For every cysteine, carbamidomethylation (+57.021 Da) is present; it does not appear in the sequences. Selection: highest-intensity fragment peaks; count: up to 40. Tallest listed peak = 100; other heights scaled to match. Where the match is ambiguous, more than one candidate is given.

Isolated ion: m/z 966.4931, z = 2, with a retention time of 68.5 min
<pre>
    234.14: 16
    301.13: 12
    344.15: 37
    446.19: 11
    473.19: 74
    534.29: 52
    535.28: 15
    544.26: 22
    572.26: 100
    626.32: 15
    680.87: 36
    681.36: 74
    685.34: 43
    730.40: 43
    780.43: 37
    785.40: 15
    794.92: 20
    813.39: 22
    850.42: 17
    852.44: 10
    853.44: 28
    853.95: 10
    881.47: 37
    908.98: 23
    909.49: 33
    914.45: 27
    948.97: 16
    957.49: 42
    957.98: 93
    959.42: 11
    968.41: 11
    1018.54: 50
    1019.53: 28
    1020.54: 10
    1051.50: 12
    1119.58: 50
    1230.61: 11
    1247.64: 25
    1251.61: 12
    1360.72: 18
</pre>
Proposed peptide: DLDEVLQTHTVFSNVSK
ID confidence: 50%
Competing matches: DIDEVLQTHTVFSNVSK [50%]
Annotated peaks for the first candidate: 234.14 -> y(2); 344.15 -> b(3); 473.19 -> b(4); 534.29 -> y(5); 544.26 -> a(5); 572.26 -> b(5); 626.32 -> b(11)++; 680.87 -> y(12)++; 681.36 -> y(6); 685.34 -> b(6); 730.40 -> y(13)++; 780.43 -> y(7); 794.92 -> y(14)++; 813.39 -> b(7); 852.44 -> y(15)++; 881.47 -> y(8); 908.98 -> y(16)++; 909.49 -> y(16)++ isotope; 914.45 -> b(8); 957.49 -> p-H2O++; 957.98 -> p-NH3++; 1018.54 -> y(9); 1051.50 -> b(9); 1119.58 -> y(10); 1230.61 -> y(11)-NH3; 1247.64 -> y(11); 1251.61 -> b(11); 1360.72 -> y(12)

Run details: The sample originates from Adineta vaga. Conditions of this sample: material: whole animal soluble protein extract. The digest was prepared with trypsin. The mass spectrometer used for acquisition was timsTOF Pro.